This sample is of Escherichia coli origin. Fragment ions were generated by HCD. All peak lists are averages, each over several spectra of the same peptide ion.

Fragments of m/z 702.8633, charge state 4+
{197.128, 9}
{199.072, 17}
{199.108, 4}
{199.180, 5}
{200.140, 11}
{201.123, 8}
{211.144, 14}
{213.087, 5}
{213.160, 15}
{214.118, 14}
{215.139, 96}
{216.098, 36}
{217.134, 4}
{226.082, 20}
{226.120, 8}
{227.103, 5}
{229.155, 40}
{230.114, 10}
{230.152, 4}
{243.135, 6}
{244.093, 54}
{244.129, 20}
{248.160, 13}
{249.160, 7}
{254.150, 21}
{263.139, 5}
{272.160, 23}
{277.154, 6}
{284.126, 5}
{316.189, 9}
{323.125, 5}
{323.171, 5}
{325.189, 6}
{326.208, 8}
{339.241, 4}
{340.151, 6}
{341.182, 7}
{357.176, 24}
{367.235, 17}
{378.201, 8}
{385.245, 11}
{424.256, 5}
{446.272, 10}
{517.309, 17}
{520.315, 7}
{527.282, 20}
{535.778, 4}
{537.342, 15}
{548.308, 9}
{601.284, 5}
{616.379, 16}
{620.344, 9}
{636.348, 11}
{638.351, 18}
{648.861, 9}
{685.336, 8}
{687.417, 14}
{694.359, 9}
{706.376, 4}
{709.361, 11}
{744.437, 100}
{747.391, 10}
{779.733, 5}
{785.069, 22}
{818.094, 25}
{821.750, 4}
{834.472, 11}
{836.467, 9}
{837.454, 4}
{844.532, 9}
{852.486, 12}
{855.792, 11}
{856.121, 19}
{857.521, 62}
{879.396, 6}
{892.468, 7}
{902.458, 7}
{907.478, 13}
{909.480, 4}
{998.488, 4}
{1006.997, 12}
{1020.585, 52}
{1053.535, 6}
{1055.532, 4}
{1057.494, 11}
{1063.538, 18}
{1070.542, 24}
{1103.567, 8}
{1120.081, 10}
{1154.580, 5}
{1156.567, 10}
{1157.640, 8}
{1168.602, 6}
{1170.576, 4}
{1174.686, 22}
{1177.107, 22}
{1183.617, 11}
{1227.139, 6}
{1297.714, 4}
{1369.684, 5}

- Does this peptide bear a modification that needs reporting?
  None.

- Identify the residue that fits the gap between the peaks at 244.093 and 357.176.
  The gap is 113.083, which matches leucine or isoleucine (L/I), residue mass 113.084.

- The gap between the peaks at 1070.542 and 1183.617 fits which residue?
  Measured gap 113.075 versus residue mass 113.084: a match to leucine or isoleucine (L/I).

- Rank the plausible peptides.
  NEIVNLINDRTDDILYGRPWYTK
Confidence: 99%

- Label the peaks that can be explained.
  216.098 (a2), 226.082 (b2-H2O), 230.152 (y2-H2O), 244.093 (b2), 248.160 (y2), 340.151 (b3-NH3), 357.176 (b3), 535.778 (y8++), 648.861 (y10++), 694.359 (y5), 706.376 (y11++), 709.361 (y17+++), 785.069 (y19+++), 818.094 (y20+++), 855.792 (y21+++), 856.121 (y21+++ 13C), 892.468 (y14++), 907.478 (y7), 998.488 (y16-NH3++), 1006.997 (y16++), 1053.535 (y8-NH3), 1063.538 (y17++), 1070.542 (y8), 1120.081 (y18++), 1168.602 (y19-NH3++), 1177.107 (y19++), 1183.617 (y9)

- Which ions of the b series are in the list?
  b2 and b3.

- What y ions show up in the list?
  y2, y5, y7, y8, y9, y10, y11, y14, y16, y17, y18, y19, y20 and y21.

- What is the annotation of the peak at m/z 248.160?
  Ion: y2. m/z: 248.160. Corresponds to the last 2 residues (TK), charge 1+.